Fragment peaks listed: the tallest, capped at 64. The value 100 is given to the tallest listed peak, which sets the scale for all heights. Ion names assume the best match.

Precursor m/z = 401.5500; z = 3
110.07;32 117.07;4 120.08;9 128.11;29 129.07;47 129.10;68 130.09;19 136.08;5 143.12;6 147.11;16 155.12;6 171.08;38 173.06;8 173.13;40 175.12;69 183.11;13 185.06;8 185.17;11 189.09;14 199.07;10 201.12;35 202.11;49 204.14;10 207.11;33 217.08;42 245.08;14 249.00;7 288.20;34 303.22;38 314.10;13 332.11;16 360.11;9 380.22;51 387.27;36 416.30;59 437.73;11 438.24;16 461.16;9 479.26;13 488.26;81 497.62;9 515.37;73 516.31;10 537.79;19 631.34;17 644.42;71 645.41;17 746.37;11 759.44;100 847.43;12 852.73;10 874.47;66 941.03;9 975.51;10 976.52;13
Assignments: {"y6+": 759.44, "y8++": 488.26, "y4+": 515.37, "y5+": 644.42, "y1-H2O+": 129.10, "y7+": 874.47, "y3+": 416.30, "y6++": 380.22, "b2+": 129.07, "TD internal": 217.08, "VT-CO internal": 173.13, "y2+": 303.22, "VT internal": 201.12, "y1-NH3+": 130.09, "y9++": 537.79, "TDD internal": 332.11, "y1+": 147.11, "DE internal": 245.08, "TD-CO internal": 189.09, "TDD-H2O internal": 314.10, "VT-H2O internal": 183.11, "y8-H2O++": 479.26, "y7++": 437.73, "TD-H2O internal": 199.07, "y8+": 975.51, "TDDE internal": 461.16, "DDE internal": 360.11}
Peptide: GAVTDDEVIRK
Estimated probability: 90%
Mods: none
Mass error: -1.7 ppm
Source protein: THO complex subunit 7 (THOC7, Q6I9Y2)
Protein positions: 2-12
Species: Homo sapiens
Precursor neutral mass: 1201.628 Da

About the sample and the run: The biological material was derived from Homo sapiens. Proteins were subjected to digestion with trypsin. The fragments were produced by HCD.